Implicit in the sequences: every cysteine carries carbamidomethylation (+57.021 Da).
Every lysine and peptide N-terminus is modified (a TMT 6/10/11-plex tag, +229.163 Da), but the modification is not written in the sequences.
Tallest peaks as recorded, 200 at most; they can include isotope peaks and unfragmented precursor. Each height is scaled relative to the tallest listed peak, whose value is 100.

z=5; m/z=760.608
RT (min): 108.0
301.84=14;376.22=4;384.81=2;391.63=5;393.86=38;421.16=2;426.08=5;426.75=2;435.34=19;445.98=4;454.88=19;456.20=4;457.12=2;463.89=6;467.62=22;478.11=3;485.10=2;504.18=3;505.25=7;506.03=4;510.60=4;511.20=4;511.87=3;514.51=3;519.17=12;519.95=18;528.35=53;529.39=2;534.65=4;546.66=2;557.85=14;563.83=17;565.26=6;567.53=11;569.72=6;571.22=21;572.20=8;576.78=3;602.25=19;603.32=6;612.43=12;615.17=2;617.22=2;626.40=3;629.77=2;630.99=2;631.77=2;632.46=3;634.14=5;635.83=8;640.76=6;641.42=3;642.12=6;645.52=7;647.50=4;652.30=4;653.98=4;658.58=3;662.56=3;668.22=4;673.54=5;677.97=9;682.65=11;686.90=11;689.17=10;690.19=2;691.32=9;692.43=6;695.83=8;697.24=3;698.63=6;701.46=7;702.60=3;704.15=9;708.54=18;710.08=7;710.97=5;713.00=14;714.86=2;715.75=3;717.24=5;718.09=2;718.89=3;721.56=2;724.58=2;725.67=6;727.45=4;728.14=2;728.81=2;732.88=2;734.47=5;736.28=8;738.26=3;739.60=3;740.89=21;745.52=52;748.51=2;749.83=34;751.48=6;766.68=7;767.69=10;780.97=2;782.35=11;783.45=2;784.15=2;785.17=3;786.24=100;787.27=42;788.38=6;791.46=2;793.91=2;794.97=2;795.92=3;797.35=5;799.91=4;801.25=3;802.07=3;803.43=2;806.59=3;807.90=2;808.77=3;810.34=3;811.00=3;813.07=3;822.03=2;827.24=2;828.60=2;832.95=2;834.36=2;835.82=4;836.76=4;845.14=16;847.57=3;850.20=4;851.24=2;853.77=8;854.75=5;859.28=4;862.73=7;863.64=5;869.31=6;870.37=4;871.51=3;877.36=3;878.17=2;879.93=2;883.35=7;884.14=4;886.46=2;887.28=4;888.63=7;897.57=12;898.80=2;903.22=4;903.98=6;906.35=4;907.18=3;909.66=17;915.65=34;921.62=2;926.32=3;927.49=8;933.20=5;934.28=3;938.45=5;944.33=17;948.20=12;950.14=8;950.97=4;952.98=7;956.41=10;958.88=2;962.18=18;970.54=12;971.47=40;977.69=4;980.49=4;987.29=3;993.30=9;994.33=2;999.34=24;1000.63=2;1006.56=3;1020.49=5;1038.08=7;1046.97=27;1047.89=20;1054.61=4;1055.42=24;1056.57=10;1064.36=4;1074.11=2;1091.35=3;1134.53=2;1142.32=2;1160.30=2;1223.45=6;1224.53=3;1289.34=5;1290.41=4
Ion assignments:
mz,ion
376.22,y1
505.25,y2
602.25,y3
301.84,y3 2+
689.17,y4
786.24,y5
393.86,y5 2+
1020.49,y7
691.32,y10 2+
1046.97,y17 2+
456.20,b2
571.22,b3
668.22,b4
782.35,b5
869.31,b6
926.32,b7
1055.42,b8
528.35,b8 2+
1223.45,b10
457.12,b2 isotope
572.20,b3 isotope
603.32,y3 isotope
690.19,y4 isotope
783.45,b5 isotope
787.27,y5 isotope
870.37,b6 isotope
1056.57,b8 isotope
1224.53,b10 isotope
Suggested sequence: ILDPNSGEPAPVLSSPTPTDLSTFLSFPSPEK 0.99
Mods: only the fixed ones
Chemical formula: C167[13C]8H274N36[15N]2O55
Theoretical neutral mass: 3798.0021 Da
Bond coverage: 16 of 31
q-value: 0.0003
Protein's organism: Mus musculus
Precursor neutral mass: 3798.004 Da
Order not fixed by the main ion series: I1-L2, P9-A10, P11-S15, P16-S22, T23-L25, S26-F27

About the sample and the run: Species sampled: Mus musculus. Peptides were generated by digestion with trypsin. Method used for fragmentation: CID. MS2 resolution: low (0.5 m/z tolerance).